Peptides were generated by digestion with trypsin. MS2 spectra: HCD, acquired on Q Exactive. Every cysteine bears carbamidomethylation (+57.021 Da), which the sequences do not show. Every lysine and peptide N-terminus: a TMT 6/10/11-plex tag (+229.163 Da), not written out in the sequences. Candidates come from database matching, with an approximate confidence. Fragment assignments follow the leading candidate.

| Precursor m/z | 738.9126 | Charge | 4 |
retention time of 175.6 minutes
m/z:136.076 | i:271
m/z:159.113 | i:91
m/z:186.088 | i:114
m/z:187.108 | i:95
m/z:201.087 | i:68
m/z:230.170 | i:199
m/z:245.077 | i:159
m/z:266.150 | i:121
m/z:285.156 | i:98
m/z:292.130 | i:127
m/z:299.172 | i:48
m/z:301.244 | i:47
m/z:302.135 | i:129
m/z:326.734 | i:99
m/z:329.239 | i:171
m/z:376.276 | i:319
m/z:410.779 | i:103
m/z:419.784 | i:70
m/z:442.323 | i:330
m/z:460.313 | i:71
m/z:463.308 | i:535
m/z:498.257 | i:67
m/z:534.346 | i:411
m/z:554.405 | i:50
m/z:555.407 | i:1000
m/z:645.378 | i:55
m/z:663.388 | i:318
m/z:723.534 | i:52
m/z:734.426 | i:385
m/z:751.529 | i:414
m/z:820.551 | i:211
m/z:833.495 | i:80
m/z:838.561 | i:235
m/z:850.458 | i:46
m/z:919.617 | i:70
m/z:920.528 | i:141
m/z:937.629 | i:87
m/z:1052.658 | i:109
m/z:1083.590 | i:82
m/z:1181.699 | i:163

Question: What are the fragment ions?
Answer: 555.407 b3+; 463.308 y2+; 751.529 b5+; 534.346 y3+; 734.426 y5+; 442.323 b2+; 376.276 y1+; 663.388 y4+; 136.076 imm. Y; 838.561 b6+; 820.551 b6-H2O+; 230.170 whole tag; 329.239 b1+; 1181.699 b9+; 245.077 DE internal; 920.528 y7+; 302.135 SVD internal; 292.130 YQ internal; 186.088 GQ internal; 1052.658 b8+; 285.156 QVG internal; 187.108 VS internal; 159.113 VS-CO internal; 937.629 b7+; 1083.590 y8+; 833.495 y6+; 919.617 b7-H2O+; 201.087 AE internal; 498.257 PVSVD internal; 645.378 y4-H2O+; 723.534 a5+; 299.172 GQL internal; 301.244 a1+

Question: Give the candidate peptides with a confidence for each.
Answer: VILPVSVDEYQVGQLYSVAEASK - very strong

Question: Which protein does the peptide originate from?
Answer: Phosphatidylinositol transfer protein alpha isoform (PITPNA, Q00169), residues 9 to 31.

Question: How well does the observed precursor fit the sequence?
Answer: With a calculated m/z of 738.9138, the error comes to -1.6 ppm.

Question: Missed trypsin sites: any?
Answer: No, none.

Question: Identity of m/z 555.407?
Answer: The identity of the m/z 555.407 peak is b3+: the first 3 residues (VIL), charge 1+.